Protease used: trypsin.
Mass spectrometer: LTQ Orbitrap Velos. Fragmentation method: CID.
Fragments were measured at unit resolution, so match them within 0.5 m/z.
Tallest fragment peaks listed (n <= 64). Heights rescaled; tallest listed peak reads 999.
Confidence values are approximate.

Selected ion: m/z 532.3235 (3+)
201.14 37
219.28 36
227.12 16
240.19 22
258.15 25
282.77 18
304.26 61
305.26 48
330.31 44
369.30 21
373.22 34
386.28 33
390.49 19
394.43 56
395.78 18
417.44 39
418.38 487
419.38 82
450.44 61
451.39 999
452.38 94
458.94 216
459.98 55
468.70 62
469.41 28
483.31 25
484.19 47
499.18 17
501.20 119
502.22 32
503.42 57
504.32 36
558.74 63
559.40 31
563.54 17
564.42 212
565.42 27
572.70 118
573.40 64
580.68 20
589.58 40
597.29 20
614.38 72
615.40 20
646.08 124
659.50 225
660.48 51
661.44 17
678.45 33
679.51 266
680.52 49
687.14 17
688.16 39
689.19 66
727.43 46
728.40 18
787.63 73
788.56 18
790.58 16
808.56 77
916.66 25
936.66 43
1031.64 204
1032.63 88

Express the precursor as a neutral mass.
First m/z − 1.00728, then × 3: 1593.949 Da.

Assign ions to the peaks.
451.39	y1
564.42	y2
679.51	y3
808.56	y4
936.66	y5
589.58	y7(2+)
418.38	b1
659.50	b3
787.63	b4
394.43	b4(2+)
916.66	b5
458.94	b5(2+)
1031.64	b6
572.70	b7(2+)
503.42	a2
419.38	b1+i
452.38	y1+i
565.42	y2+i
660.48	b3+i
680.52	y3+i
788.56	b4+i
1032.63	b6+i

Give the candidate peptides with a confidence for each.
#1 [iTRAQ8plex]-LIQQEDIK[iTRAQ8plex]	99%

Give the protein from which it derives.
L-2-hydroxyglutarate dehydrogenase, mitochondrial (L2hgdh, D3ZVS2, Rattus norvegicus), residues 166 to 173.